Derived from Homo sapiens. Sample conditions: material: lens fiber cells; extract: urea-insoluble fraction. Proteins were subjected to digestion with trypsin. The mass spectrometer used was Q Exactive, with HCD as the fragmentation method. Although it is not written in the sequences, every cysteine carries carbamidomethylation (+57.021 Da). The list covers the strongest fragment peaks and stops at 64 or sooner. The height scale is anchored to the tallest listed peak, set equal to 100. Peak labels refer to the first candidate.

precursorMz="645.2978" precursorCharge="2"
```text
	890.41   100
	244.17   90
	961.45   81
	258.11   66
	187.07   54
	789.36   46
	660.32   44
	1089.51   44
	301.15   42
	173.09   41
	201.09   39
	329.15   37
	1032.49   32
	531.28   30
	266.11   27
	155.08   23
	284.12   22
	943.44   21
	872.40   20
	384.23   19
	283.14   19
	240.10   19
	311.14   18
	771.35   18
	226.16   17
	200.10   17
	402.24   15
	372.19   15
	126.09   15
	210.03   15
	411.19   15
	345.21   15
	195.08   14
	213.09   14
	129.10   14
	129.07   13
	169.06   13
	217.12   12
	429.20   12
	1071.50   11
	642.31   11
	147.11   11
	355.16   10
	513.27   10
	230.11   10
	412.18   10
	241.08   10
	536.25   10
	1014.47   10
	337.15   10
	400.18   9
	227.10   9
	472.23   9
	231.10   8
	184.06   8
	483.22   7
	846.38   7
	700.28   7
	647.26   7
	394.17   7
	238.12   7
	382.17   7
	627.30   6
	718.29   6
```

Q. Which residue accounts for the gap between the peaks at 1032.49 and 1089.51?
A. The spacing comes out at 57.02. That corresponds to glycine (G), residue mass 57.02.

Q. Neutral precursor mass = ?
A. 1288.581 Da. Working: subtract the proton mass 1.00728 from the m/z, then multiply by 2.

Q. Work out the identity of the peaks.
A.
internal GA: 129.07
y1-H2O: 129.10
y1: 147.11
internal EG-H2O: 169.06
a2: 173.09
internal EG: 187.07
internal GAA: 200.10
b2: 201.09
internal TE-H2O: 213.09
y2-H2O: 226.16
a3: 230.11
internal TE: 231.10
b3-H2O: 240.10
y2: 244.17
b3: 258.11
a4: 301.15
b4-H2O: 311.14
b4: 329.15
y3: 345.21
a5: 372.19
b5-H2O: 382.17
y4-H2O: 384.23
b5: 400.18
y4: 402.24
y9-H2O²⁺: 472.23
b6-H2O: 483.22
y5-H2O: 513.27
y5: 531.28
y11-H2O²⁺: 536.25
y6-H2O: 642.31
y6: 660.32
y7-H2O: 771.35
y7: 789.36
y8-H2O: 872.40
y8: 890.41
y9-H2O: 943.44
y9: 961.45
y10-H2O: 1014.47
y10: 1032.49
y11-H2O: 1071.50
y11: 1089.51

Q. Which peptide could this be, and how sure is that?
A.
* AEGAATEEEGTPK, probability 0.99

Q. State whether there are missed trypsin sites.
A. Count: 0.

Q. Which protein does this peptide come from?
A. Brain acid soluble protein 1 (BASP1, P80723), residues 26 to 38.

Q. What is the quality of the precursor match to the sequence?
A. The expected m/z is 645.2964, making the error +2.1 ppm.